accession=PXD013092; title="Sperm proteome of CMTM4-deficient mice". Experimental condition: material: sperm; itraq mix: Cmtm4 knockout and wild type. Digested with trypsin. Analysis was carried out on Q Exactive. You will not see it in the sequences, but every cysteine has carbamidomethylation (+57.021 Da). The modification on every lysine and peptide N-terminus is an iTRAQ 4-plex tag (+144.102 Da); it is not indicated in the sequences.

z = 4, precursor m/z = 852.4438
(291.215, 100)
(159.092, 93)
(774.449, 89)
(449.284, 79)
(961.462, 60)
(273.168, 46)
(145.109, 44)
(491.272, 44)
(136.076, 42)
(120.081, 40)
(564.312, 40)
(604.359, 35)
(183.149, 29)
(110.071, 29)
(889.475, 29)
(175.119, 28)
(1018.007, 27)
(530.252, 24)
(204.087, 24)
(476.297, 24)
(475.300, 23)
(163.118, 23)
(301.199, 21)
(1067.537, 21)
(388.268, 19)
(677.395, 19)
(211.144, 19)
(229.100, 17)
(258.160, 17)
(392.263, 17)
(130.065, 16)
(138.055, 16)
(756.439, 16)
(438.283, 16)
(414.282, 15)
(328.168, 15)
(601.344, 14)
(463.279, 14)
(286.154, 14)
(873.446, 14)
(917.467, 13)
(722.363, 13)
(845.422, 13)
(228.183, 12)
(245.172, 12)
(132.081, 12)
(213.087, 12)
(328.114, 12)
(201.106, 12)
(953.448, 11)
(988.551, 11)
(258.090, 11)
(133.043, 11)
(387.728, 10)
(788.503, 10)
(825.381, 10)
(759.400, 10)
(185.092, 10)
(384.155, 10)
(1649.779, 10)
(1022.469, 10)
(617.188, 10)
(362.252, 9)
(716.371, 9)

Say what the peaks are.
291.215: y1 +K
392.263: y2 +T
449.284: y3 +G
564.312: y4 +D
677.395: y5 +L
774.449: y6 +P
387.728: y6^2
889.475: y7 +D
988.551: y8 +V
273.168: b1 +Q
530.252: b3 +PC
961.462: b14^2
1018.007: b15^2 +L
1067.537: b16^2 +V
756.439: y6-H2O
245.172: a1
183.149: int(PL-CO)
185.092: int(PS)
211.144: int(PL)
213.087: int(DP)
258.090: int(PC)
258.160: int(VW-CO)
286.154: int(VW)
133.043: imm(C(cam))
136.076: imm(Y)
159.092: imm(W)
145.109: tag ion

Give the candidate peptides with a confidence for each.
QPCPSQYSAIKEEDLVVWVDPLDGTK (0.99)